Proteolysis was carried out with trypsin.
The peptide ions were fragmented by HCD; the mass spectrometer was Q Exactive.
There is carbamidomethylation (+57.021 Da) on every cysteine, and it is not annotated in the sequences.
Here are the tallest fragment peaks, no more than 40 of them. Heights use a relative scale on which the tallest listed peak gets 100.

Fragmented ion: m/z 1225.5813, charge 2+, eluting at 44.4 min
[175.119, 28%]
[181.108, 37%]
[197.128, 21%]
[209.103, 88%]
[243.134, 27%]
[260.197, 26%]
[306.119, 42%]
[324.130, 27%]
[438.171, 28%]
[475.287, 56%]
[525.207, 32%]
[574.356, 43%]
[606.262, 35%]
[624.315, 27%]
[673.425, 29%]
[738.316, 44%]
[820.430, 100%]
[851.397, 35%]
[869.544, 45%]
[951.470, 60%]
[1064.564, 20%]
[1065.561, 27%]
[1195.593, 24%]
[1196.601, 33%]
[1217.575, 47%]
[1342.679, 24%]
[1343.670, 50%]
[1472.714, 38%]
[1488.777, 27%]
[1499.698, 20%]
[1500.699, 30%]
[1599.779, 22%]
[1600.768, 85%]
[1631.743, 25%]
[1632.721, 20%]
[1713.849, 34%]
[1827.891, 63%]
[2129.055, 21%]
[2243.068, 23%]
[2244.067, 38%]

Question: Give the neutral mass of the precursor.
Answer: 2449.148 Da = 2 × (m/z − 1.00728).

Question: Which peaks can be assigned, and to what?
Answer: 175.119 = y1 +R, 624.315 = y6, 820.430 = y8 +PV, 951.470 = y9 +M, 1064.564 = y10 +I, 1195.593 = y11 +M, 1342.679 = y12 +F, 1599.779 = y14 +QE, 209.103 = b2 +HA, 324.130 = b3 +D, 438.171 = b4 +N, 525.207 = b5 +S, 738.316 = b7 +VN, 851.397 = b8 +I, 1499.698 = b13, 306.119 = b3-H2O, 606.262 = b6-H2O, 181.108 = a2, 197.128 = int PV, 1065.561 = y10 isotope, 1196.601 = y11 isotope, 1500.699 = b13 isotope

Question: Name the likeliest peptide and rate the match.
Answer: HADNSVNIQEFMIMPVGASSFR (0.99)

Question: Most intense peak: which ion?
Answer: m/z 820.430 is identified as y8, representing the last 8 residues (PVGASSFR), charge 1+.

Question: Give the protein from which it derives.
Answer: Enolase (eno, A3DBQ5, Acetivibrio thermocellus), residues 158 to 179.